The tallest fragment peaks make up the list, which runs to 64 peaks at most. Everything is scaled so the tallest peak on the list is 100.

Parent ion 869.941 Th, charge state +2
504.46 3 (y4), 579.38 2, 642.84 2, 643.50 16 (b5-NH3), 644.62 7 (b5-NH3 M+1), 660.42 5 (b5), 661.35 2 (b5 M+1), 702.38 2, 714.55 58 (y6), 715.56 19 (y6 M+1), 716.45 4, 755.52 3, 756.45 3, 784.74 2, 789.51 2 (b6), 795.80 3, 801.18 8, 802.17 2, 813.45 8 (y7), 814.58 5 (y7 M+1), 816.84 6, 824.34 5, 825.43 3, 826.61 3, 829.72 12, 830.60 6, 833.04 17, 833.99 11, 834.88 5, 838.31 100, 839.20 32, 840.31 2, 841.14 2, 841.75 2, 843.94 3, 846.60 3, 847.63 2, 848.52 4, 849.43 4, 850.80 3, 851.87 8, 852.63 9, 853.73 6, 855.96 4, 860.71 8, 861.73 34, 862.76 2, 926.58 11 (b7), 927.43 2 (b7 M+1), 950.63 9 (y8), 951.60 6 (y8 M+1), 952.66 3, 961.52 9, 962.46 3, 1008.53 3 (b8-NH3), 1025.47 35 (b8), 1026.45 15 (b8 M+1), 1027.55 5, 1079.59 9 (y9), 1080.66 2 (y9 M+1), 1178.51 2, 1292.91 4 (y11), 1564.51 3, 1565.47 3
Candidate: (cam)-NM(ox)QNVEHVPLTLDR [probable, 85%]
Chemical formula: C72H119N23O25S; Explained intensity: 38%; Bond coverage: 6 of 13; Protein's organism: Mus musculus; Observed mass: 1737.867 Da; Stretches of unproven order: N1-Q3, N4-V5, P9-L10, T11-R14

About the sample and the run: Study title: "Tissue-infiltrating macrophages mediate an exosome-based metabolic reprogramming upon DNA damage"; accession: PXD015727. Taxon: Mus musculus. Conditions of this sample: run type: fraction series; material: bone marrow-derived macrophage conditioned medium; medium: serum-free medium; time: 24 hours culture; extract: SDS-PAGE gel slices, in-gel trypsin digest. Peptides were generated by digestion with trypsin. For these measurements the instrument was LTQ Orbitrap. Fragments were measured at unit resolution, so match them within 0.5 m/z.